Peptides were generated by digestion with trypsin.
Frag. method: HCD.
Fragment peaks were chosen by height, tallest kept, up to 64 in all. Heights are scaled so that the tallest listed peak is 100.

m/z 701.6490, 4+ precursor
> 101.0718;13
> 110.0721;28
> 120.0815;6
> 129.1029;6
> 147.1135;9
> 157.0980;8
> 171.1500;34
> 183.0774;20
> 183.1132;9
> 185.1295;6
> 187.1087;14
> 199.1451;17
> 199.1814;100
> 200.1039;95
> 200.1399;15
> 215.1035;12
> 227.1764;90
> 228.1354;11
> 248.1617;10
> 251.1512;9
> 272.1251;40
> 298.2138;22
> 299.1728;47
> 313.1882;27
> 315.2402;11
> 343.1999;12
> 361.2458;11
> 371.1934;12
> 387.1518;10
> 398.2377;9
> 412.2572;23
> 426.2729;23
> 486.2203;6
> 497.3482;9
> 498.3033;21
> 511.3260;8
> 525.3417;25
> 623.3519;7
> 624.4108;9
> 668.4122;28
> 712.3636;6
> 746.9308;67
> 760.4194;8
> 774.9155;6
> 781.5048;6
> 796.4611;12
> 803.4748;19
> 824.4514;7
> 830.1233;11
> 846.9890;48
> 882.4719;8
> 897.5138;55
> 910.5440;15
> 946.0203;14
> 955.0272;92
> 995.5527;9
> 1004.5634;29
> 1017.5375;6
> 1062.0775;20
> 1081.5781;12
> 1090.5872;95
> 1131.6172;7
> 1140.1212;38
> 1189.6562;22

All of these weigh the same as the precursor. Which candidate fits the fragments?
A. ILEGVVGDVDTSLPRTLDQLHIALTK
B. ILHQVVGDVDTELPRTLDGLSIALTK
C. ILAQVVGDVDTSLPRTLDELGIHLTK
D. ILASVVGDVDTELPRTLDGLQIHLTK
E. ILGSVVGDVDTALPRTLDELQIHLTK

C (ILAQVVGDVDTSLPRTLDELGIHLTK). Matched fragment ions of the b and y series: 4 for A, 4 for B, 23 for C, 6 for D and 5 for E.

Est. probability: 0.99
Peak assignments:
Q immonium	101.0718
H immonium	110.0721
y(1)-H2O+	129.1029
y(1)+	147.1135
int(VG)	157.0980
int(VV-CO)	171.1500
int(LA)	185.1295
int(DV-CO)	187.1087
int(VV)	199.1451
a(2)+	199.1814
int(AQ)	200.1039
int(QV-CO)	200.1399
int(DV)	215.1035
b(2)+	227.1764
int(QV)	228.1354
y(2)+	248.1617
int(IH)	251.1512
int(VGD)	272.1251
b(3)+	298.2138
int(AQV)	299.1728
int(LAQ)	313.1882
y(3)+	361.2458
int(VVGD)	371.1934
int(GDVD)	387.1518
int(LAQV)	412.2572
b(4)+	426.2729
a(5)+	497.3482
y(4)+	498.3033
b(5)+	525.3417
b(6)+	624.4108
y(6)+	668.4122
int(PRTLDE)	712.3636
y(13)++	746.9308
y(21)+++	760.4194
b(8)+	796.4611
y(14)++	803.4748
y(15)++	846.9890
y(16)++	897.5138
y(8)+	910.5440
y(17)-H2O++	946.0203
y(17)++	955.0272
y(18)-H2O++	995.5527
y(18)++	1004.5634
y(19)++	1062.0775
y(20)-H2O++	1081.5781
y(20)++	1090.5872
y(21)-NH3++	1131.6172
y(21)++	1140.1212
y(22)++	1189.6562